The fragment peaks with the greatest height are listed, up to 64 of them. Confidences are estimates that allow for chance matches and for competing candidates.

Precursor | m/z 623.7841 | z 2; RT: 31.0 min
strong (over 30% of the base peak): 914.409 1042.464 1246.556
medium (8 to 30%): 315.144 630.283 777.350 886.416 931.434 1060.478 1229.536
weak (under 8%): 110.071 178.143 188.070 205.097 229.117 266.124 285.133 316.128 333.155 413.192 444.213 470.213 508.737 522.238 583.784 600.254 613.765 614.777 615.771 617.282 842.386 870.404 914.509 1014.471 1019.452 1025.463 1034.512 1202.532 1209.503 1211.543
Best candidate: TERQDFHQW
Est. probability: 0.99
Error: +0.8 ppm
Bonds covered: 5 of 8
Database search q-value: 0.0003
Protein's organism: Homo sapiens
Residues whose order the peaks leave open: T1-E2, R3-D5
Annotation:
- y1+, 205.097
- y2+, 333.155
- y3+, 470.213
- y4+, 617.282
- y7++, 508.737
- b5+, 630.283
- b6+, 777.350
- b7+, 914.409
- b8+, 1042.464
- y2-H2O+, 315.144
- y2-NH3+, 316.128
- y4-NH3+, 600.254
- a7+, 886.416
- a8+, 1014.471
- precursor-H2O++, 614.777
- precursor+, 1246.556
- internal HQ, 266.124
- internal FH, 285.133
- internal FHQ, 413.192
- imm(H), 110.071

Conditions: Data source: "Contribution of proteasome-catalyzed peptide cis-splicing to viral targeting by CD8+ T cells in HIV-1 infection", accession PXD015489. The sample was obtained from Homo sapiens. Experimental condition: strain: C8166; material: T cell line cells; treatment: HIV-1 IIIB infection; extract: HLA class I-bound peptides (W6/32 immunoprecipitation). Digestion enzyme: none used. Measured on Orbitrap Fusion Lumos.